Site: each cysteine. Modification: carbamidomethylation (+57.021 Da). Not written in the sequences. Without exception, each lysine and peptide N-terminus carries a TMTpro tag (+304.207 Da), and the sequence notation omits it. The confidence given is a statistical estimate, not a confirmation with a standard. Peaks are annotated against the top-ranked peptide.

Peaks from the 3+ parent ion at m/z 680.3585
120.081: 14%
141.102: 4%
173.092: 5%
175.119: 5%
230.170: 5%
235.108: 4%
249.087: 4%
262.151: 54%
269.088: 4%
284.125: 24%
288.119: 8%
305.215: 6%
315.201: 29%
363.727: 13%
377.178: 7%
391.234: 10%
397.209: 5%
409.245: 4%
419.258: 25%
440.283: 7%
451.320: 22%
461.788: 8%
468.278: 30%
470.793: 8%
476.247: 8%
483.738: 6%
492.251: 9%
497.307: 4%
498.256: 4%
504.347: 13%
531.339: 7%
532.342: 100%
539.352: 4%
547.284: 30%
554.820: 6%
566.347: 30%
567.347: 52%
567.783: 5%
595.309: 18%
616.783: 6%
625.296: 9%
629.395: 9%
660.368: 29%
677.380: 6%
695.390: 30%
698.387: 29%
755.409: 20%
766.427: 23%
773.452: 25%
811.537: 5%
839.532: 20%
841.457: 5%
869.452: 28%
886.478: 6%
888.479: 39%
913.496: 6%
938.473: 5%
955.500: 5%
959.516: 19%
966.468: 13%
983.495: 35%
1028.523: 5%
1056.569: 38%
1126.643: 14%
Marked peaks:
y1: 175.119
y2: 262.151
y3: 377.178
y4: 476.247
y5: 547.284
y6: 660.368
y7: 773.452
y8: 888.479
y9: 959.516
y10: 1056.569
b1: 468.278
b2: 567.347
b3: 698.387
b4: 755.409
b5: 869.452
b6: 983.495
b6-NH3: 966.468
a1: 440.283
a2: 539.352
a5: 841.457
a6: 955.500
int. PAD: 284.125
int. PADL: 397.209
intact tag: 305.215
Best candidate: YVMGNNPADLLAVDSR, probability 99%
Monoisotopic mass: 2038.0478 Da
Precursor mass error: +2.9 ppm
Intensity explained: 50%
Protein match: Desmoglein-1 (DSG1, Q02413)
Protein's organism: Homo sapiens
Observed mass: 2038.054 Da

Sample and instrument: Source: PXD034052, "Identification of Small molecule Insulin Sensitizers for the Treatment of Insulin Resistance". organism=Mus musculus. Sample conditions: multiplex: pooled TMTpro-16plex channels of mixed experimental conditions. The proteins were cleaved with trypsin. Spectra were recorded on Orbitrap Eclipse using HCD fragmentation.